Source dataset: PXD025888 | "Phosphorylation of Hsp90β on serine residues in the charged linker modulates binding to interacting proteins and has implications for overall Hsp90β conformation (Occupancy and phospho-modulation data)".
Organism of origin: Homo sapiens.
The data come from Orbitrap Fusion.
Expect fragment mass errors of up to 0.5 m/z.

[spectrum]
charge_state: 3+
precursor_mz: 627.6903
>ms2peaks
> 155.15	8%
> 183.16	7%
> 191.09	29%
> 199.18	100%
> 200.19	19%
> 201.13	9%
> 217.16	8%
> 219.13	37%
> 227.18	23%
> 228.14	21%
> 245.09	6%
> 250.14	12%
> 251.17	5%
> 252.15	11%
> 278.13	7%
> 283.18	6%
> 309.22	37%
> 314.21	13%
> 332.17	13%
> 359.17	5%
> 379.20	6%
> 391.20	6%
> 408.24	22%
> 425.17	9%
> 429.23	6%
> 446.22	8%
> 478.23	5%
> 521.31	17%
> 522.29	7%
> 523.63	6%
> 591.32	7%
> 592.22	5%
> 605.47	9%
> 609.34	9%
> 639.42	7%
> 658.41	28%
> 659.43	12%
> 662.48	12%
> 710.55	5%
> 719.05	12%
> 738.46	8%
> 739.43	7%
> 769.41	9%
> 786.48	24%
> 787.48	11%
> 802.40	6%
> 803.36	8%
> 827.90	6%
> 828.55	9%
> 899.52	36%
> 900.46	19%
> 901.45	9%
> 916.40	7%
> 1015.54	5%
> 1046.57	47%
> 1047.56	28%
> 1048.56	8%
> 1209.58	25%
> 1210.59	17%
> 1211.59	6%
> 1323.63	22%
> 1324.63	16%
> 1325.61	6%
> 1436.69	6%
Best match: IISMLNYFLQHLVGPK(+8.01), probability 99%
Modifications: a heavy SILAC label on K16 | Calculated mass: 1880.0474 Da | Precursor mass error: +0.9 ppm | Bond coverage: 14 of 15 | Source protein: Ubiquitin conjugation factor E4 A (UBE4A, Q14139) | Location: 877-892 | Precursor neutral mass: 1880.049 Da | Residues the ladder does not order: none
Fragment assignments: 199.18 is a2+; 1046.57 is y9+; 309.22 is y3+; 899.52 is y8+; 1047.56 is y9+ iso1; 658.41 is y6+; 1209.58 is y10+; 786.48 is y7+; 227.18 is b2+; 408.24 is y4+; 1323.63 is y11+; 900.46 is y8+ iso1; 1210.59 is y10+ iso1; 521.31 is y5+; 1324.63 is y11+ iso1; 314.21 is b3+; 659.43 is y6+ iso1; 662.48 is y11++; 719.05 is y12++; 787.48 is y7+ iso1; 252.15 is y2+; 769.41 is y7-NH3+; 605.47 is y10++; 155.15 is y1+; 522.29 is y5+ iso1; 827.90 is y14++; 1436.69 is y12+; 391.20 is y4-NH3+